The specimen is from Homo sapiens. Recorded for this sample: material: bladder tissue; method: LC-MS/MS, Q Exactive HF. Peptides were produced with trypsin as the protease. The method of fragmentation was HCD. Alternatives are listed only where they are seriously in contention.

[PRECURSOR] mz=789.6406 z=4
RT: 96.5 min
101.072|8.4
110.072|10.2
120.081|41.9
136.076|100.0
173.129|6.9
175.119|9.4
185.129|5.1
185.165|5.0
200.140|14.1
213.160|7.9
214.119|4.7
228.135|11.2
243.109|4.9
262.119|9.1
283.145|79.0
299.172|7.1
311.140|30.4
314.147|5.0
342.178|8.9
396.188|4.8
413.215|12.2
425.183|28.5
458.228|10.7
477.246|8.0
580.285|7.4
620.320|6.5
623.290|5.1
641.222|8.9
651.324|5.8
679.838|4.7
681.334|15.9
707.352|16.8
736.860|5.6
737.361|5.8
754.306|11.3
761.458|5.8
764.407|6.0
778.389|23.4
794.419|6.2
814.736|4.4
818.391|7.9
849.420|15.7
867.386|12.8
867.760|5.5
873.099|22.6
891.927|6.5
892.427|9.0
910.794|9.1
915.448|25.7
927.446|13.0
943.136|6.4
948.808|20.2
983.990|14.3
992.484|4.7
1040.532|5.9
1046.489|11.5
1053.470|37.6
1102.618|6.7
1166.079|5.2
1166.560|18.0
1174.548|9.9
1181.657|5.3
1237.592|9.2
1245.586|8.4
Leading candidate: YFNLASQGGHILAFYNLAQMHASGTGVMR via the M+1 peak (good, 90%)
Calculated mass: 3153.5277 Da; Protein: Protein sel-1 homolog 1 (SEL1L, Q9UBV2); Position in protein: 509-537; Organism: Homo sapiens; Observed mass: 3154.533 Da (M+1 peak)
Peak annotations:
| m/z | ion |
|---|---|
| 101.072 | Q immonium |
| 110.072 | H immonium |
| 120.081 | F immonium |
| 136.076 | Y immonium |
| 175.119 | y1 |
| 185.129 | int. LA |
| 200.140 | int. NL-CO |
| 228.135 | int. NL |
| 243.109 | int. QGG |
| 262.119 | int. FN |
| 283.145 | a2 |
| 299.172 | int. NLA |
| 311.140 | b2 |
| 425.183 | b3 |
| 458.228 | y9^2 |
| 620.320 | y6 |
| 623.290 | y12^2 |
| 679.838 | y13^2 |
| 707.352 | y7 |
| 736.860 | y14^2 |
| 737.361 | y14^2+i |
| 778.389 | y8 |
| 818.391 | y15^2 |
| 849.420 | y24^3 |
| 873.099 | y25^3 |
| 891.927 | y16^2 |
| 892.427 | y16^2+i |
| 910.794 | y26^3 |
| 915.448 | y9 |
| 927.446 | y17^2 |
| 948.808 | y27^3 |
| 983.990 | y18^2 |
| 1040.532 | y19^2 |
| 1046.489 | y10 |
| 1166.079 | y22^2 |
| 1174.548 | y11 |
| 1245.586 | y12 |